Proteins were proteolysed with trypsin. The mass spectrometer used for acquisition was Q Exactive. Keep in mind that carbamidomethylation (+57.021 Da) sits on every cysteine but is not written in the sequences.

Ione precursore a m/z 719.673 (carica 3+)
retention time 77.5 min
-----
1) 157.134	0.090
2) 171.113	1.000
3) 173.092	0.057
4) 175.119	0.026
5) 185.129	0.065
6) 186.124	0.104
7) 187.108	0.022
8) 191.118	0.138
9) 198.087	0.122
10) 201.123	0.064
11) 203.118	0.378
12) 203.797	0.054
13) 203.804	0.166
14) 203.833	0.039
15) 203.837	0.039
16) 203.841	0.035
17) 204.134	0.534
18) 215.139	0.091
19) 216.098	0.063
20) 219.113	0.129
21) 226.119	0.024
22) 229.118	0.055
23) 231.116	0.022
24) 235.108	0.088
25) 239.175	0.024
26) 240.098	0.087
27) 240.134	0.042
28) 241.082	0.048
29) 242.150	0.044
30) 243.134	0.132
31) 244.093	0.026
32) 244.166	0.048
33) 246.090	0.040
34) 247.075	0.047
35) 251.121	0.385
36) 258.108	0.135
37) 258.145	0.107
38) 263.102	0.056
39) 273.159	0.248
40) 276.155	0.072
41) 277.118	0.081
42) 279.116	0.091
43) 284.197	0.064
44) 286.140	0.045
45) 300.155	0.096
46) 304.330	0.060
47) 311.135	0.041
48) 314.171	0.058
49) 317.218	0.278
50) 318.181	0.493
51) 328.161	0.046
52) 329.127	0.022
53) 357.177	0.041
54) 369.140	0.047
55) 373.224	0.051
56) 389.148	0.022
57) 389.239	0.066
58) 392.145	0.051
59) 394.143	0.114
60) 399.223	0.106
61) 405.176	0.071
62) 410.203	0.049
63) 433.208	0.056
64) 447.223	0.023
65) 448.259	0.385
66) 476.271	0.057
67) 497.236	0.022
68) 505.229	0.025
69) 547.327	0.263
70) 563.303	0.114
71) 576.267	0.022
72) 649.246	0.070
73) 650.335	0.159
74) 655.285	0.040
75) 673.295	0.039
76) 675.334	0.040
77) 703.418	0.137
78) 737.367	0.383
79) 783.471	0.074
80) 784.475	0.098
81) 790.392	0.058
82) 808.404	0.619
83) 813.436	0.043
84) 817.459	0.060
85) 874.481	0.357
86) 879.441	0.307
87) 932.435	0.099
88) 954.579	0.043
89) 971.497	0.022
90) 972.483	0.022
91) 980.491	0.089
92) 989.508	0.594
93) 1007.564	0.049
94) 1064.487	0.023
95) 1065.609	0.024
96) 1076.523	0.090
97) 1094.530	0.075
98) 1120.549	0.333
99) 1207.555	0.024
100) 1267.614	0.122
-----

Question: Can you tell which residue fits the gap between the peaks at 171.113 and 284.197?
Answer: Gap: 113.084 | Match: leucine or isoleucine (L/I) | Residue mass: 113.084

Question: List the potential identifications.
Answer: {"VALDFEQEMNTAASSSSLEK": "99%"}

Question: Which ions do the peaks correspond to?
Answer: 171.113 -> b2, 258.145 -> y2-H2O, 276.155 -> y2, 284.197 -> b3, 300.155 -> int ALD, 389.148 -> int QEM, 389.239 -> y3, 392.145 -> int DFE, 399.223 -> b4, 405.176 -> int FEQ, 447.223 -> int ALDF, 476.271 -> y4, 505.229 -> int LDFE, 563.303 -> y5, 650.335 -> y6, 675.334 -> b6, 737.367 -> y7, 790.392 -> y8-H2O, 808.404 -> y8, 879.441 -> y9, 932.435 -> b8, 980.491 -> y10, 1076.523 -> y11-H2O, 1094.530 -> y11, 1207.555 -> y12-H2O